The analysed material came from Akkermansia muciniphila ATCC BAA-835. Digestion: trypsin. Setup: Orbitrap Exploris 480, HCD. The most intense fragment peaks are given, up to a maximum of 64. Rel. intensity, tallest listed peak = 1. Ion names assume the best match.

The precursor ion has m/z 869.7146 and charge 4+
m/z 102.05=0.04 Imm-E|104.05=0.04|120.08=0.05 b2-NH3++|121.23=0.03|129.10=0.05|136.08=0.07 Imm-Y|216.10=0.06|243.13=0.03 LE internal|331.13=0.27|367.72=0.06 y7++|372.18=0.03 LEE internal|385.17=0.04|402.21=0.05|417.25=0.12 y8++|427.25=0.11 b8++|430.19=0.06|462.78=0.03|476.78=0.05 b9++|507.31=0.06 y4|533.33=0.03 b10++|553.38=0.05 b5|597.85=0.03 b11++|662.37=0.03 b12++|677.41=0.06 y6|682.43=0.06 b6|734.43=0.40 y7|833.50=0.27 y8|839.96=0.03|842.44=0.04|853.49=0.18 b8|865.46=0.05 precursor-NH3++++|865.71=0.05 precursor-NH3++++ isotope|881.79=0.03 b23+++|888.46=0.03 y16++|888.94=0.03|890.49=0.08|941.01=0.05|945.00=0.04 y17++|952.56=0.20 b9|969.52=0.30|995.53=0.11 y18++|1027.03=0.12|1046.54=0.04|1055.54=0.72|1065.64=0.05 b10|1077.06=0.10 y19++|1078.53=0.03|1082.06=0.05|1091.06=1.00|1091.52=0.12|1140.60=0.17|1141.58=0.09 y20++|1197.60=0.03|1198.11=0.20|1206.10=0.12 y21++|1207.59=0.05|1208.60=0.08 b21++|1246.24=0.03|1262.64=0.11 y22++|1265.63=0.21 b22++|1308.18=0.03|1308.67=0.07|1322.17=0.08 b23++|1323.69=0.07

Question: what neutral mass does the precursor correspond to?
Neutral mass = 4 × (m/z − 1.00728) = 3474.829 Da.

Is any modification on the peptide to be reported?
No modifications to list.

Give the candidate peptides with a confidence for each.
RVALLENGVLEEYTIEREGEDNIVGGIFKGR
Posterior probability: 99%
Other contenders: none in contention

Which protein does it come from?
Ribonuclease G (Amuc_0541, B2UP09), residues 16 to 46.

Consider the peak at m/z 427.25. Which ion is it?
At m/z 427.25 the ion is b8++, which denotes the first 8 residues (RVALLENG), charge 2+.